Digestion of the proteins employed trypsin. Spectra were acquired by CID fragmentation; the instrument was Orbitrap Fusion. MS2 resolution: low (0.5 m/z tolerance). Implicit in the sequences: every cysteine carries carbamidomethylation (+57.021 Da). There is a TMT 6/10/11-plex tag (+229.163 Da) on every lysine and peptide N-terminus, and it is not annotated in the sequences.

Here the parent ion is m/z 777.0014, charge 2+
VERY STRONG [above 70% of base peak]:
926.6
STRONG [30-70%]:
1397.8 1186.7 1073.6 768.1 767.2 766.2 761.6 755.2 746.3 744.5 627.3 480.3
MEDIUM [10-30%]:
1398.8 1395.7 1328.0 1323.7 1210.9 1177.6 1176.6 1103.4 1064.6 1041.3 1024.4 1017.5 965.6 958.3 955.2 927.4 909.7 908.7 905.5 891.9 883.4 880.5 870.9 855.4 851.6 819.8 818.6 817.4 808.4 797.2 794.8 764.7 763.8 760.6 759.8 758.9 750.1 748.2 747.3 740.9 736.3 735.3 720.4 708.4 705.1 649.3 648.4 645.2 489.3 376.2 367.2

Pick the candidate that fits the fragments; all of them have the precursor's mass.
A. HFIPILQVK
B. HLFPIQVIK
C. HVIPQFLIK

B
Matched b and y ions stand at 6 for A, 11 for B and 6 for C.

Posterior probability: 0.98
Marked peaks:
m/z 926.6: y6
m/z 627.3: b3
m/z 1073.6: y7
m/z 768.1: p-H2O 2+
m/z 480.3: b2
m/z 1186.7: y8
m/z 1177.6: b8
m/z 376.2: y1
m/z 367.2: b1
m/z 927.4: y6 iso1
m/z 965.6: b6
m/z 1064.6: b7
m/z 489.3: y2